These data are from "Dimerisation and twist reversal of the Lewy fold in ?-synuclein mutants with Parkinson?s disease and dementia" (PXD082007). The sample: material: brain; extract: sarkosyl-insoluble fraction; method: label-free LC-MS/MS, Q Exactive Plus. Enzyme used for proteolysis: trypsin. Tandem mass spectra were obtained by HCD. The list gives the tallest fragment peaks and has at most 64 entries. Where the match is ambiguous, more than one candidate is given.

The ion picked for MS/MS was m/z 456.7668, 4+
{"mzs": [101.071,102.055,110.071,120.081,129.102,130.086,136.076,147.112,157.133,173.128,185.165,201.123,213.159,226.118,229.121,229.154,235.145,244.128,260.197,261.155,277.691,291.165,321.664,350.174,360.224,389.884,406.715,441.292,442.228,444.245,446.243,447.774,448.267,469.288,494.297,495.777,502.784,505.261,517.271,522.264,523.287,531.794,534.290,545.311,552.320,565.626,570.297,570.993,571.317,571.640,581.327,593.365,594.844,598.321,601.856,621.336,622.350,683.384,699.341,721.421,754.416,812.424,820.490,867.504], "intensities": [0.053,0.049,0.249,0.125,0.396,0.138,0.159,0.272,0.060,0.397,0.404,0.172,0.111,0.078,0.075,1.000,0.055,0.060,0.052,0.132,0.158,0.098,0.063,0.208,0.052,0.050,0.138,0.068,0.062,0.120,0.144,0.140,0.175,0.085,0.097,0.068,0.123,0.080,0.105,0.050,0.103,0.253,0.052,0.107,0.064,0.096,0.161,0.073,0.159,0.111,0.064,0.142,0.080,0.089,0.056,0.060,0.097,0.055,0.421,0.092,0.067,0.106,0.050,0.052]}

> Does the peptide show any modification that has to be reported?
Nope.

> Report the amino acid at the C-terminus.
Lysine, written K.

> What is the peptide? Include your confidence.
* LARQIGVEHVVVYVNK (confidence 0.99)

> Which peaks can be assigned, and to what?
147.112 [y1], 261.155 [y2], 360.224 [y3], 523.287 [y4], 622.350 [y5], 721.421 [y6], 820.490 [y7], 570.993 [y15 3+], 469.288 [b4], 235.145 [b4 2+], 867.504 [b8], 502.784 [b9 2+], 552.320 [b10 2+], 601.856 [b11 2+], 129.102 [y1-H2O], 130.086 [y1-NH3], 244.128 [y2-NH3], 157.133 [a2], 441.292 [a4], 101.071 [immonium Q], 102.055 [immonium E], 110.071 [immonium H], 136.076 [immonium Y]

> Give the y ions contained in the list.
y1, y2, y3, y4, y5, y6, y7 and y15.